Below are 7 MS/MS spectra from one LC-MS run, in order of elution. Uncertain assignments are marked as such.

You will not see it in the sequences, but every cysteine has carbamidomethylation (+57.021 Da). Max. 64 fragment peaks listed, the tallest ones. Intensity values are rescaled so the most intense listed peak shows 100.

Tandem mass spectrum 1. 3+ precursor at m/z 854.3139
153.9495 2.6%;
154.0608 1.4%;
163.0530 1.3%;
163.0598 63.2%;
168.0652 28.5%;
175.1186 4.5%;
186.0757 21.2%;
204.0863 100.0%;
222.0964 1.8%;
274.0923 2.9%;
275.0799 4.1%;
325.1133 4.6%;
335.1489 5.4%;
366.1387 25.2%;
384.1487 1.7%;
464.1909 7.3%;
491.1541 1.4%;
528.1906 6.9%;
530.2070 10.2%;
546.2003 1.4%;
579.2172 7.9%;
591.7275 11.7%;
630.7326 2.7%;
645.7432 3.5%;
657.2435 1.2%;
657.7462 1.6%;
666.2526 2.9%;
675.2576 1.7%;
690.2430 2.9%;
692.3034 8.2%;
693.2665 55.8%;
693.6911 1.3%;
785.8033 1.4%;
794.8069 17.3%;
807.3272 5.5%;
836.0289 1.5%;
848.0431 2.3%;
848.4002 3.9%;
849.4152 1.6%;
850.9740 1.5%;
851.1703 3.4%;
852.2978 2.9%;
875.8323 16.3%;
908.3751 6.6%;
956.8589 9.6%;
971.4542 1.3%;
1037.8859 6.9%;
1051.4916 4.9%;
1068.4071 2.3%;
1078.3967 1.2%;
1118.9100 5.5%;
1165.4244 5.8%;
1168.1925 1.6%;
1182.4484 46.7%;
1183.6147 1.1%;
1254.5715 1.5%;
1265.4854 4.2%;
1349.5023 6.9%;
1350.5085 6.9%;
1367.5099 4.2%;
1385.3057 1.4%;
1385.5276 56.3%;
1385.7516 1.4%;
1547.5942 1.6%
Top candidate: N[+1378.4757]CTDIDECR, 0.90
Modified residues: an N-glycan of composition HexNAc2Hex6 on N1
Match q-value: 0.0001
Order not shown by the fragments: none
Matched peaks: 204.0863 = HexNAc, 1385.5276 = Y1, 693.2665 = Y1^2, 1182.4484 = Y0, 168.0652 = HexNAc-2H2O, 366.1387 = HexHexNAc, 186.0757 = HexNAc-H2O, 794.8069 = Y2^2, 875.8323 = Y3^2, 591.7275 = Y0^2, 530.2070 = Y2^3, 956.8589 = Y4^2, 692.3034 = y5, 579.2172 = y4, 464.1909 = y3, 528.1906 = Hex2HexNAc, 1037.8859 = Y5^2, 908.3751 = y7, 807.3272 = y6, 335.1489 = y2, 175.1186 = y1, 275.0799 = b2, 1068.4071 = y8, 491.1541 = b4

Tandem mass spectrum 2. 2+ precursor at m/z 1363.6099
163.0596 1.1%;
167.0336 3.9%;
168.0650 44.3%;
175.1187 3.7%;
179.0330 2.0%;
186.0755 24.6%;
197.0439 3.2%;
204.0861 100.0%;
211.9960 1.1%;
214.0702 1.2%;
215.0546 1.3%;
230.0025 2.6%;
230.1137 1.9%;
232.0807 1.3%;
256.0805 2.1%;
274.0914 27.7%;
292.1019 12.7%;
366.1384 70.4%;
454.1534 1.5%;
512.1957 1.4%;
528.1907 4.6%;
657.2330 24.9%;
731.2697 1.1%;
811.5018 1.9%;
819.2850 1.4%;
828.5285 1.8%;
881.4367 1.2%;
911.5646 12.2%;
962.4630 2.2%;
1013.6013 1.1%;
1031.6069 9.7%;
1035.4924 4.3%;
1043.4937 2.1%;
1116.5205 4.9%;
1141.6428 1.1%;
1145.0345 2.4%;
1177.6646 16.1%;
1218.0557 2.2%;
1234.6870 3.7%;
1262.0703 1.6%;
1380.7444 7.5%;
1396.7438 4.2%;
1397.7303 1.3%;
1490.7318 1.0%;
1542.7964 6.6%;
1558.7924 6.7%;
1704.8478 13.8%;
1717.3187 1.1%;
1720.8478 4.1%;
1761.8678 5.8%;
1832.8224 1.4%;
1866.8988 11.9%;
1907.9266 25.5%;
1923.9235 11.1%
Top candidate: no confident match

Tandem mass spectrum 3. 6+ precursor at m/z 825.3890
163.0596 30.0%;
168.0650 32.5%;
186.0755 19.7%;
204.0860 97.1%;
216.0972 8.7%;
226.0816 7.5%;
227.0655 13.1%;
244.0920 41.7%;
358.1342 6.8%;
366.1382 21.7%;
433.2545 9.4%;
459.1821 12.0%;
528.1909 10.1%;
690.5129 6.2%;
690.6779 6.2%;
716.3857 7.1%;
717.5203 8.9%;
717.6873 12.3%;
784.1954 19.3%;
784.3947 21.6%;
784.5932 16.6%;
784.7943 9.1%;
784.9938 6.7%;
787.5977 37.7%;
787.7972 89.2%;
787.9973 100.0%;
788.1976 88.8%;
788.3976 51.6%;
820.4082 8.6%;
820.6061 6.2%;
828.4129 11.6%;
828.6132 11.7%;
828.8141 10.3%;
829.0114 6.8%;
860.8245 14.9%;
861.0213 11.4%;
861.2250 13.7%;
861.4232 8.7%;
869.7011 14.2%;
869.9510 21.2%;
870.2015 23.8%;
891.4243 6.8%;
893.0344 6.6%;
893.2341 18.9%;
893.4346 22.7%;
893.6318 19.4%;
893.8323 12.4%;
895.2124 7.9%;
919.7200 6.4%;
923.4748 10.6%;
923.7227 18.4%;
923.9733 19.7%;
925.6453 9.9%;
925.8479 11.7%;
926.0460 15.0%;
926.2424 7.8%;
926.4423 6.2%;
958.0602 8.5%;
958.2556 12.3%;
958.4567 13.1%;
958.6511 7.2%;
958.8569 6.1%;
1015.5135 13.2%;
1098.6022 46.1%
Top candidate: DQNTPVVHPPPTPGSCGHGGVVN[+1216.4229]ISKPSVVQLNWR, 0.90
Modified residues: an N-glycan of composition HexNAc2Hex5 on N23
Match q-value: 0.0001
Order not shown by the fragments: D1-Q2, P5-H8, P9-K26, P27-V30, Q31-R35
Matched peaks: 787.9973 = Y1^5+2i, 204.0860 = HexNAc, 787.7972 = Y1^5+i, 788.1976 = Y1^5+3i, 1098.6022 = y9, 244.0920 = b2, 787.5977 = Y1^5, 168.0650 = HexNAc-2H2O, 893.4346 = Y4^5+2i, 366.1382 = HexHexNAc, 186.0755 = HexNAc-H2O, 893.6318 = Y4^5+3i, 893.2341 = Y4^5+i, 227.0655 = b2-NH3, 459.1821 = b4, 528.1909 = Hex2HexNAc, 433.2545 = internal-PVVH, 216.0972 = a2, 226.0816 = b2-H2O, 716.3857 = y5, 358.1342 = b3, 891.4243 = b8, 893.0344 = Y4^5

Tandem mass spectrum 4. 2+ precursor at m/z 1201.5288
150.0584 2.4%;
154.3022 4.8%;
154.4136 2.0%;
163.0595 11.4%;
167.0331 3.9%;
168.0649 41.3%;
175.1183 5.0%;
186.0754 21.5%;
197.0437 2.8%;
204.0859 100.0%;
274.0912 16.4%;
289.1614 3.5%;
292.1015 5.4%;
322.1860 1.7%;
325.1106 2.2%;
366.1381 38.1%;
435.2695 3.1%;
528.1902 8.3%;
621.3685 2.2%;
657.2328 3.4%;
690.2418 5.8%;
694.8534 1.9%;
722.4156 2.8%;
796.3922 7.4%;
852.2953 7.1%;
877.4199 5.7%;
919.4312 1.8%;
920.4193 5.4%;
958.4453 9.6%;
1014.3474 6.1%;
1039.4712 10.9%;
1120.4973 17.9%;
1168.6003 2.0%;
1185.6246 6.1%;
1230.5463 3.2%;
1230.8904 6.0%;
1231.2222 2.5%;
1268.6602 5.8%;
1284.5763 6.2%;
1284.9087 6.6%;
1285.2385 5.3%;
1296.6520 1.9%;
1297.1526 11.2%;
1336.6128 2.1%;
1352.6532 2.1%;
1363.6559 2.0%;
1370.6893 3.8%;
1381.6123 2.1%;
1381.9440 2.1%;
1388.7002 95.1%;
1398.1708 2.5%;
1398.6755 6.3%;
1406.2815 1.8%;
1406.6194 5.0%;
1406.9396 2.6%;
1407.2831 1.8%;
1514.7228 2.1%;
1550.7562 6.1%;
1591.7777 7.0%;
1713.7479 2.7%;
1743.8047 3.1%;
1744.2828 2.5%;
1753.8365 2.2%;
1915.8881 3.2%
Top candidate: SYNVTSVLFR, glycosylated (about 1216 Da of glycan, composition uncertain), 0.90
Matched peaks: 204.0859 = HexNAc, 1388.7002 = Y1, 168.0649 = HexNAc-2H2O, 366.1381 = HexHexNAc, 186.0754 = HexNAc-H2O, 1039.4712 = Y5^2, 958.4453 = Y4^2, 528.1902 = Hex2HexNAc, 796.3922 = Y2^2, 1591.7777 = Y2, 1185.6246 = Y0, 877.4199 = Y3^2, 175.1183 = y1, 1915.8881 = Y4, 435.2695 = y3, 722.4156 = y6, 621.3685 = y5, 1753.8365 = Y3, 694.8534 = Y1^2, 322.1860 = y2

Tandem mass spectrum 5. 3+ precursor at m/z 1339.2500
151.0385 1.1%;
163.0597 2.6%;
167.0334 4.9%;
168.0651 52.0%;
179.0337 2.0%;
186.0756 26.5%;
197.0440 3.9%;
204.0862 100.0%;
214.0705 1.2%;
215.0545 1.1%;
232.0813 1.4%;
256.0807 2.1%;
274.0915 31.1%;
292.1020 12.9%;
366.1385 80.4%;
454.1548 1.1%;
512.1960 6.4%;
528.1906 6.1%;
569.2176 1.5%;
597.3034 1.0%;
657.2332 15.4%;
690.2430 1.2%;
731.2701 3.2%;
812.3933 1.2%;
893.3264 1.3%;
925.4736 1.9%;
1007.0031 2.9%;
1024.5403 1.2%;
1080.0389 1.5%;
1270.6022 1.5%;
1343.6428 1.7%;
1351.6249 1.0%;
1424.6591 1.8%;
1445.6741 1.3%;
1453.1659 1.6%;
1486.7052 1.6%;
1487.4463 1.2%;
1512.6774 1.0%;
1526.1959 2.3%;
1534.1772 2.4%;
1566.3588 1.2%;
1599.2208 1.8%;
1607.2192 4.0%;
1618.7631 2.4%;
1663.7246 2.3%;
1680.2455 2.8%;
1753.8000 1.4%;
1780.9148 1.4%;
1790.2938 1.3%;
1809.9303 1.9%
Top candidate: LNDTTLQVLNTWYTK, glycosylated (about 2206 Da of glycan, composition uncertain), 0.90
Matched peaks: 204.0862 = HexNAc, 366.1385 = HexHexNAc, 168.0651 = HexNAc-2H2O, 274.0915 = NeuAc-H2O, 186.0756 = HexNAc-H2O, 657.2332 = HexHexNAcNeuAc, 292.1020 = NeuAc, 512.1960 = HexHexNAcFuc, 528.1906 = Hex2HexNAc, 1007.0031 = Y1^2, 925.4736 = y7, 1809.9303 = Y0, 1080.0389 = Y1+Fuc^2, 1270.6022 = Y4^2, 1024.5403 = y8, 812.3933 = y6, 1351.6249 = Y5^2, 597.3034 = y4

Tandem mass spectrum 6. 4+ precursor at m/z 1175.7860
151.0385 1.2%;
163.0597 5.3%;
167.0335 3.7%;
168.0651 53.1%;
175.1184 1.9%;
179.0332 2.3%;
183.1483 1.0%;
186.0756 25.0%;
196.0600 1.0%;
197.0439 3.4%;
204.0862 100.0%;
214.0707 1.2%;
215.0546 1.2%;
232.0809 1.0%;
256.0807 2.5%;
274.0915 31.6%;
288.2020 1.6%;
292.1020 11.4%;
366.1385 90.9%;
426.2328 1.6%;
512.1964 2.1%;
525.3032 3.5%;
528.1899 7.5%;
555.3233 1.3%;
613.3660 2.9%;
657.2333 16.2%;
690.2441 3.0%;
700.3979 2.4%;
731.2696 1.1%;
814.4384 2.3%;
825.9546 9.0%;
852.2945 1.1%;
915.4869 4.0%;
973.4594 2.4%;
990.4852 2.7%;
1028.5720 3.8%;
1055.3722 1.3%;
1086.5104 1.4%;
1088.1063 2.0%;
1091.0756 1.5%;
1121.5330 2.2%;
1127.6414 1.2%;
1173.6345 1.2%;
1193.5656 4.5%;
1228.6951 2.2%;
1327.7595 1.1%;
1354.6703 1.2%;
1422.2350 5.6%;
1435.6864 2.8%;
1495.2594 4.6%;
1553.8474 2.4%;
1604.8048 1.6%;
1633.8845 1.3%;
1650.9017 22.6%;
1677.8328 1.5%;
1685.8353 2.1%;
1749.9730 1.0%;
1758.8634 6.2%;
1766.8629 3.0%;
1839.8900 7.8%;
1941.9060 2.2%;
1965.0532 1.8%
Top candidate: SN[+2059.7349]YTPITNVPPEVTVLTNSPVELR, 0.90
Modified residues: an N-glycan of composition HexNAc4Hex5Fuc1NeuAc1 on N2
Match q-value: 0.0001
Order not shown by the fragments: S1-T4, P5-I6, T7-N8, P11-E12, P20-E22
Matched peaks: 204.0862 = HexNAc, 366.1385 = HexHexNAc, 168.0651 = HexNAc-2H2O, 274.0915 = NeuAc-H2O, 186.0756 = HexNAc-H2O, 1650.9017 = y15, 657.2333 = HexHexNAcNeuAc, 292.1020 = NeuAc, 825.9546 = y15^2, 528.1899 = Hex2HexNAc, 1422.2350 = Y1^2, 1495.2594 = Y1+Fuc^2, 915.4869 = y8, 1028.5720 = y9, 525.3032 = internal-PITNV, 1766.8629 = Y5^2, 613.3660 = y5, 990.4852 = b9, 973.4594 = b9-NH3, 1553.8474 = y14, 700.3979 = y6, 814.4384 = y7, 1228.6951 = y11, 1685.8353 = Y4^2, 512.1964 = HexHexNAcFuc, 1088.1063 = y20^2, 175.1184 = y1, 1965.0532 = y18, 288.2020 = y2, 1604.8048 = Y3^2, 426.2328 = internal-PITN, 1633.8845 = y15-NH3, 555.3233 = y10-H2O^2, 1127.6414 = y10, 1327.7595 = y12, 1749.9730 = y16

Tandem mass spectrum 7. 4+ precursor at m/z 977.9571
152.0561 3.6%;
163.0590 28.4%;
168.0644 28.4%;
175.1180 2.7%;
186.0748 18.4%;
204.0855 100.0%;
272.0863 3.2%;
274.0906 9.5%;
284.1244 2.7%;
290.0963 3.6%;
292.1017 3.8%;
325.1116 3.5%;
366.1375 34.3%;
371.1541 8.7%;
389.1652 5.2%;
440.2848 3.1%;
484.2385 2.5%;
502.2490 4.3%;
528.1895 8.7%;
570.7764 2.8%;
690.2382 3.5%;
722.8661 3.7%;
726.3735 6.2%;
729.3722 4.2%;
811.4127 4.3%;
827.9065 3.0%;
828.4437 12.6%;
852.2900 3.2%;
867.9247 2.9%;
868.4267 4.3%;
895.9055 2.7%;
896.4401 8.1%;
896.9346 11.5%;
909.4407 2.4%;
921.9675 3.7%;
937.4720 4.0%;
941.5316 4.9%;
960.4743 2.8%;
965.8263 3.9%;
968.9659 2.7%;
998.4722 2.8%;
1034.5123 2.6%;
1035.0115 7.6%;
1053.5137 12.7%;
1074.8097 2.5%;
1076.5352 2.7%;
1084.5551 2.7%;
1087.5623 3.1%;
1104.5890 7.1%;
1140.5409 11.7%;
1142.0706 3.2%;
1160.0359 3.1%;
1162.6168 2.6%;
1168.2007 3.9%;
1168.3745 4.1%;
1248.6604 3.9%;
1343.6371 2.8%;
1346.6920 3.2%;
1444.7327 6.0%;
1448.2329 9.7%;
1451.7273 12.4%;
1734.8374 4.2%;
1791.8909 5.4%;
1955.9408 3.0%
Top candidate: SDSVILNVLYGPDAPTISPLNTSYR plus an N-glycan near 1216 Da; its composition is open, 0.90
Matched peaks: 204.0855 = HexNAc, 366.1375 = HexHexNAc, 168.0644 = HexNAc-2H2O, 186.0748 = HexNAc-H2O, 828.4437 = b8, 896.9346 = Y5^4, 1448.2329 = Y1^2, 528.1895 = Hex2HexNAc, 371.1541 = b4-H2O, 1104.5890 = b10, 1444.7327 = b14, 389.1652 = b4, 941.5316 = b9, 868.4267 = y16-NH3^2+i, 502.2490 = b5, 811.4127 = b8-NH3, 1734.8374 = y16-NH3, 729.3722 = b7, 937.4720 = y8, 965.8263 = Y1^3, 1248.6604 = y11, 290.0963 = b3, 1346.6920 = Y0^2, 272.0863 = b3-H2O, 440.2848 = internal-VILN, 1087.5623 = b10-NH3, 867.9247 = y16-NH3^2, 175.1180 = y1, 284.1244 = internal-PDA, 484.2385 = b5-H2O

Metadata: Cleavage enzyme: trypsin. Precursors were fragmented using HCD.